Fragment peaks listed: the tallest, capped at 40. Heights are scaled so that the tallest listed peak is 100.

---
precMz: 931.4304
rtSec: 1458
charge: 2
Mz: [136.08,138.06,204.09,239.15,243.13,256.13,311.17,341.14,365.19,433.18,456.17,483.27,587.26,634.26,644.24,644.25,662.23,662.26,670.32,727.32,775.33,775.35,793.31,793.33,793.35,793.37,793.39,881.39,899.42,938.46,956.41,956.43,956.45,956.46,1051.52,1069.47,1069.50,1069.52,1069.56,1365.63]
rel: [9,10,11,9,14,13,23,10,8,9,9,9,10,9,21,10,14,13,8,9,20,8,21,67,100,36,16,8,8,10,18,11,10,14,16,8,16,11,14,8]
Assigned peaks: 793.33 [y8+], 311.17 [b3+ +NPV], 483.27 [b5+ +AT], 727.32 [b7+ +ED], 899.42 [b9+ +TA], 956.43 [b10+ +G], 1069.52 [b11+ +L], 243.13 [y2-H2O+], 775.33 [y8-H2O+], 881.39 [b9-H2O+], 1051.52 [b11-H2O+], 256.13 [internal PGT]
Likeliest peptide: NPVATEDTAGLPGTCSSEL - highly likely, 90%
PTMs: none
Molecular formula: C76H124N20O32S
Theoretical neutral mass: 1860.8411 Da
Share of listed intensity explained: 32%
Bond coverage: 6 of 18
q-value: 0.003

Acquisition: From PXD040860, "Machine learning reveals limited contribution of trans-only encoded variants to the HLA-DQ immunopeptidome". The origin of the sample is Homo sapiens. Recorded for this sample: run type: fraction series; strain: IHW09090; material: HLA-homozygous B lymphoblastoid cells; medium: RPMI with 15% fetal bovine serum and sodium pyruvate; extract: HLA-DQ-bound peptides (SPVL3 antibody affinity eluate); fraction: RP-HPLC fraction 21. Digestion protocol: none (no protease). Data were collected on TripleTOF 5600.